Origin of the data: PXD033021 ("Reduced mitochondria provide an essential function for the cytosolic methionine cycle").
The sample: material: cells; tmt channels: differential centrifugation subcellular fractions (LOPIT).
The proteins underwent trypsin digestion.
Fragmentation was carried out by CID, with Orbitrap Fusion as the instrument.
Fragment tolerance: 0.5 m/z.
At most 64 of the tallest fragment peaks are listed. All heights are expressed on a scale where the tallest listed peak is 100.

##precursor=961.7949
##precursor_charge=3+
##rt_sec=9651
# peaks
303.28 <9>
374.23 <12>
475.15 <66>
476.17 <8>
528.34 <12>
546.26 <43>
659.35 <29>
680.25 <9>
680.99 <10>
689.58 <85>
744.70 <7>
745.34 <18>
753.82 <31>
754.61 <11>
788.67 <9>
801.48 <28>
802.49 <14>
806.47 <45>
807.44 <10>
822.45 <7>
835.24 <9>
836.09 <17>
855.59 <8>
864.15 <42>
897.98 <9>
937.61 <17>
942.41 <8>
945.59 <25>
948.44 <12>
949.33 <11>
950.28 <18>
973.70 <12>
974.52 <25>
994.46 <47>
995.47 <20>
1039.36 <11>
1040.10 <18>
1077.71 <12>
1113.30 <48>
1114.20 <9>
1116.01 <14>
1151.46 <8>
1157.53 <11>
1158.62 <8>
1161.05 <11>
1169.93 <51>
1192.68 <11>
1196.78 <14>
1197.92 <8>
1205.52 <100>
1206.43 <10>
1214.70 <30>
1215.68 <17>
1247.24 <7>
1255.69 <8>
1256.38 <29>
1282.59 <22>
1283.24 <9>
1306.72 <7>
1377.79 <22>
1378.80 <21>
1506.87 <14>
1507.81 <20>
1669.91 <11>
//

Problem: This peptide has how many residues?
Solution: It contains 23 residues.

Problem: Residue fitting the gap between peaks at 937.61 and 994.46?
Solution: A residue mass of 57.02, that of glycine (G), matches the observed gap of 56.85.

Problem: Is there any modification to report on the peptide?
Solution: Yes, it is modified: a TMT 6/10/11-plex tag on the N-terminus.

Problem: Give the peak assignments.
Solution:
ion	m/z
y2+	303.28
y3+	374.23
y4+	475.15
y5+	546.26
y6+	659.35
y7+	806.47
y8+	937.61
y9+	994.46
y10+	1157.53
y11+	1214.70
y12++	689.58
b5+	801.48
b6+	948.44
b7+	1077.71
b8+	1192.68
b9+	1306.72
b12+	1669.91
b12++	835.24
b13++	864.15
b14++	945.59
b16++	1039.36
b17++	1113.30
b18++	1169.93
b19++	1205.52
b20++	1255.69
y5-H2O+	528.34
y13++ or b11++	753.82
y12+ or b10+	1377.79
b11+ or y13+	1506.87
y4+ M+1	476.17
b5+ M+1	802.49
y7+ M+1	807.44
y9+ M+1	995.47
y10+ M+1	1158.62
y11+ M+1	1215.68

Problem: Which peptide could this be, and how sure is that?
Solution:
  [TMT6plex]-WANSLFEDNAEYGYGMFLATAQR (prob. 99%)

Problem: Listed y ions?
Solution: y2, y3, y4, y5, y6, y7, y8, y9, y10, y11 and y12.